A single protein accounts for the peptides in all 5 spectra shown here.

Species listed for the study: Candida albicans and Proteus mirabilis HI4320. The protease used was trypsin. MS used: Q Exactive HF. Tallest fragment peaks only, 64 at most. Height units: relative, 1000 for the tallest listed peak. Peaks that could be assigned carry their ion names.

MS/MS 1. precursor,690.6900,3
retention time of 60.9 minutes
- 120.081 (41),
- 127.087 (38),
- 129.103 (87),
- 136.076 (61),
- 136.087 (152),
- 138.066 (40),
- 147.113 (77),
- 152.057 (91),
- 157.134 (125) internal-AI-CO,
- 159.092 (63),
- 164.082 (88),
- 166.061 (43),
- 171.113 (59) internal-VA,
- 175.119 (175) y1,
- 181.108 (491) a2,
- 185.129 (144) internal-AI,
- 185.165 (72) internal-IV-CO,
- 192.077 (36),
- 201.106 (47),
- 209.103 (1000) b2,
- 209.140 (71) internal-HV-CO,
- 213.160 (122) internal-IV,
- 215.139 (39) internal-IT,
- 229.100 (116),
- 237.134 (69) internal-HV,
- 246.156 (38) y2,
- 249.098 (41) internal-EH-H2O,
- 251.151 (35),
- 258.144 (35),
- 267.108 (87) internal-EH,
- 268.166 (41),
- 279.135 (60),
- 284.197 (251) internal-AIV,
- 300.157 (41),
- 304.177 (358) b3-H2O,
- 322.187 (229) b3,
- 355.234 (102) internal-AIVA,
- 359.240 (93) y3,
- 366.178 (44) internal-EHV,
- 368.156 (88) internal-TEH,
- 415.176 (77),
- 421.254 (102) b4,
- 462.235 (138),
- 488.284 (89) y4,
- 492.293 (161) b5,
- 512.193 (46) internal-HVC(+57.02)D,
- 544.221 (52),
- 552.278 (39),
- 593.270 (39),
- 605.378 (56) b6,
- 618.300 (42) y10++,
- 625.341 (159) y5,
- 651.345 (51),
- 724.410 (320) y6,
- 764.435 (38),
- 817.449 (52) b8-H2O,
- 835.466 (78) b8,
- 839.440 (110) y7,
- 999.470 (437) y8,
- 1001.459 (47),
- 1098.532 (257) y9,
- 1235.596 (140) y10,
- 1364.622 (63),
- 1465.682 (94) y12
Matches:
- HAIVAITEHVC(+57.02)DVHELAR	0.99

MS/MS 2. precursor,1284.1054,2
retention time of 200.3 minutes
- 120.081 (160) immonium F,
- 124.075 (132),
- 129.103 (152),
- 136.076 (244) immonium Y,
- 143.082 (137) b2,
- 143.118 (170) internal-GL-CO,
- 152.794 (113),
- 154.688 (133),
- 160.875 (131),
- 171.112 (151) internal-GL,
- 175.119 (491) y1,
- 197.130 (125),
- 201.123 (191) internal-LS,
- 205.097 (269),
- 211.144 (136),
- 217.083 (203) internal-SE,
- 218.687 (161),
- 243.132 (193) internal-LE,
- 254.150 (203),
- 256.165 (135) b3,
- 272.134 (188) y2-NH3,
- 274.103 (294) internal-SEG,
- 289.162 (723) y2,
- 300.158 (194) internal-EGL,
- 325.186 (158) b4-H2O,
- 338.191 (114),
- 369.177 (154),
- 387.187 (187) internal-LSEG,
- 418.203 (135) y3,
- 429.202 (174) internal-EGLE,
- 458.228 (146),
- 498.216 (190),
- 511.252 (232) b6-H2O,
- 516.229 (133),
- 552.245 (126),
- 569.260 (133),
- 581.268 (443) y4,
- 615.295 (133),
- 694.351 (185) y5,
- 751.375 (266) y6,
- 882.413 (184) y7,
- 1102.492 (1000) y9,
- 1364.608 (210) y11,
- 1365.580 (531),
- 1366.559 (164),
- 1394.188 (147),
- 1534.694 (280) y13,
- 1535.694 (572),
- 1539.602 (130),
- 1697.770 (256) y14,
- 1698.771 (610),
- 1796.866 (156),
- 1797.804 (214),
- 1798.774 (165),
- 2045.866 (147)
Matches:
- AALSEGLEVYGIFDGYMGLYENR	0.99

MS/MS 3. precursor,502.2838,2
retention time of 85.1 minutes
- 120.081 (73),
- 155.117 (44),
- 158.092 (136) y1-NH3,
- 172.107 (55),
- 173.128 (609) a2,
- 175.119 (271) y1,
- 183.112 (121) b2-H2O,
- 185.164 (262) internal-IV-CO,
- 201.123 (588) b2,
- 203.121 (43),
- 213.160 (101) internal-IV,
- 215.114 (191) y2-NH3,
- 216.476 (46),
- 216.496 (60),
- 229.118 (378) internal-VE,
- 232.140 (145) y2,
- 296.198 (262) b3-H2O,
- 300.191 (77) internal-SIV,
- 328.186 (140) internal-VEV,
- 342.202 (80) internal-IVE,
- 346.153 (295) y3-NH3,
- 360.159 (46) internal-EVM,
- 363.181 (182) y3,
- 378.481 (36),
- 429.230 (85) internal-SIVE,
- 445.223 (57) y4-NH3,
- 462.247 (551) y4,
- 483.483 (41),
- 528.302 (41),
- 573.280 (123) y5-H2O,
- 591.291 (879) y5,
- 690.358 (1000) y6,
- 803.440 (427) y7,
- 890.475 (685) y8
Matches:
- ISIVEVMGR	0.99

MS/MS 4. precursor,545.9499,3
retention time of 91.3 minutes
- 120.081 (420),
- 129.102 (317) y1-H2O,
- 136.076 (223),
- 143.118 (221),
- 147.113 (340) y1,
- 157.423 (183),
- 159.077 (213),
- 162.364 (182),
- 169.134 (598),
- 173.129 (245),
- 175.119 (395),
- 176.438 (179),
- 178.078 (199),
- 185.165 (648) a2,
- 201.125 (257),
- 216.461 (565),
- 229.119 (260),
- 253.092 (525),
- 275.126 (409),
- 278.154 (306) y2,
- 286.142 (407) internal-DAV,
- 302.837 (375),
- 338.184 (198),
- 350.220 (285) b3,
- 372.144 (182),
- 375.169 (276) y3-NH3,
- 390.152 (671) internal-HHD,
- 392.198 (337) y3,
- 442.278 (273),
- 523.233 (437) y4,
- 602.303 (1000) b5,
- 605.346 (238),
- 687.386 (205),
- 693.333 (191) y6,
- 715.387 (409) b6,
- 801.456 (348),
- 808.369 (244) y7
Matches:
- LVHHDIIDAVMNMK	0.99

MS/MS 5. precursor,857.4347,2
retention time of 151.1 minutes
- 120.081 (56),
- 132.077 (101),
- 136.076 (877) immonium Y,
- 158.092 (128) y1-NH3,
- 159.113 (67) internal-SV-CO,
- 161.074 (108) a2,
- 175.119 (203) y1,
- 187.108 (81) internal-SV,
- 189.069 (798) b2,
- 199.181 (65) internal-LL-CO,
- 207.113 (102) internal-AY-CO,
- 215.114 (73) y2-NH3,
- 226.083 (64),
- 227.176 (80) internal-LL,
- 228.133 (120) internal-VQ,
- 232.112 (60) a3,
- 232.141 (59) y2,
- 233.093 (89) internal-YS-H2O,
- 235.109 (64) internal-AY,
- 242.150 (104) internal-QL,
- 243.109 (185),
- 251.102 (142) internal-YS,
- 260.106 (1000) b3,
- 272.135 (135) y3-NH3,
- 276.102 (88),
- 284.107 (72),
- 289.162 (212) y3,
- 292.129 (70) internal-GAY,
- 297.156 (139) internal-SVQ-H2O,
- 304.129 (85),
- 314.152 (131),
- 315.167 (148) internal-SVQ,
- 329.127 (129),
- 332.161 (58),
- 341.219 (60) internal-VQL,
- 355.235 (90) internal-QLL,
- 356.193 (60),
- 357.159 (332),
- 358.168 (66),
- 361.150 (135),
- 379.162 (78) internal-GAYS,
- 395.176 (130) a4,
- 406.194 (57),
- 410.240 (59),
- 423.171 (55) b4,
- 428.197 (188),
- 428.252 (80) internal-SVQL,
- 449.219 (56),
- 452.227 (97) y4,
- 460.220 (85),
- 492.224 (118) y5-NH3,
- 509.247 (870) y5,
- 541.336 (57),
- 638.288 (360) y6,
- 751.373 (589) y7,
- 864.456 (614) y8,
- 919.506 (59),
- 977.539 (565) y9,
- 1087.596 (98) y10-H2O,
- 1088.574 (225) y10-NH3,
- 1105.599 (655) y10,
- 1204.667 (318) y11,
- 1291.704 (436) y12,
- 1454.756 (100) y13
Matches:
- MGAYSVQLLLEGYGGR	0.99

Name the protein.
ATP-dependent 6-phosphofructokinase (pfkA, B4F159, Proteus mirabilis).

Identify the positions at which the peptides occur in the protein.
AALSEGLEVYGIFDGYMGLYENR (30-52), ISIVEVMGR (167-175), HAIVAITEHVCDVHELAR (221-238), MGAYSVQLLLEGYGGR (273-288), LVHHDIIDAVMNMK (297-310).

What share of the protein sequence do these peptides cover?
The peptides include 80 of the 325 residues of the protein (25%).